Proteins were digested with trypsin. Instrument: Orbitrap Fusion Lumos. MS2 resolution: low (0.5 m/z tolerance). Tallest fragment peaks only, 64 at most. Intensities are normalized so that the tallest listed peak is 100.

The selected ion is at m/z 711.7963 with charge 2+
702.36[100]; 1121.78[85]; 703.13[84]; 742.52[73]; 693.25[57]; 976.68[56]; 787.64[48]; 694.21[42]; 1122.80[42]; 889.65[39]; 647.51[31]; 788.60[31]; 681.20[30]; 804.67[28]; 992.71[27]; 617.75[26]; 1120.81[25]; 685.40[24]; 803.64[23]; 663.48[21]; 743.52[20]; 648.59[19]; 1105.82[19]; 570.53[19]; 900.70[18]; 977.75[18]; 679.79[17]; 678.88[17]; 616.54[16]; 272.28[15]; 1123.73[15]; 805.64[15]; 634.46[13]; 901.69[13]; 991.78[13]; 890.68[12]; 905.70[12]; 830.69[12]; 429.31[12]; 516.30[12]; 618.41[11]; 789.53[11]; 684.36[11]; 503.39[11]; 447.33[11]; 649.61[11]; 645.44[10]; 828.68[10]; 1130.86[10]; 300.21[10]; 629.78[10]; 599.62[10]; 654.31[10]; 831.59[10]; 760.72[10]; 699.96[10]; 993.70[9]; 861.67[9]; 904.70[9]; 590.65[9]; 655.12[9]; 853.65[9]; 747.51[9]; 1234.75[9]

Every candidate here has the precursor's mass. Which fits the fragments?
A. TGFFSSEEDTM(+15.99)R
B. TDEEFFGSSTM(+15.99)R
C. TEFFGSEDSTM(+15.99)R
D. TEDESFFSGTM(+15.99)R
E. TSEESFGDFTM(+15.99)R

E, which is TSEESFGDFTM(+15.99)R.

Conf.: firm
What each peak is: 429.31 b4-H2O | 447.33 b4 | 570.53 y4 | 663.48 b6-H2O | 685.40 y5 | 702.36 prec-H2O^2+ | 742.52 y6 | 743.52 y6 13C | 853.65 b8 | 889.65 y7 | 890.68 y7 13C | 976.68 y8 | 977.75 y8 13C | 1105.82 y9 | 1234.75 y10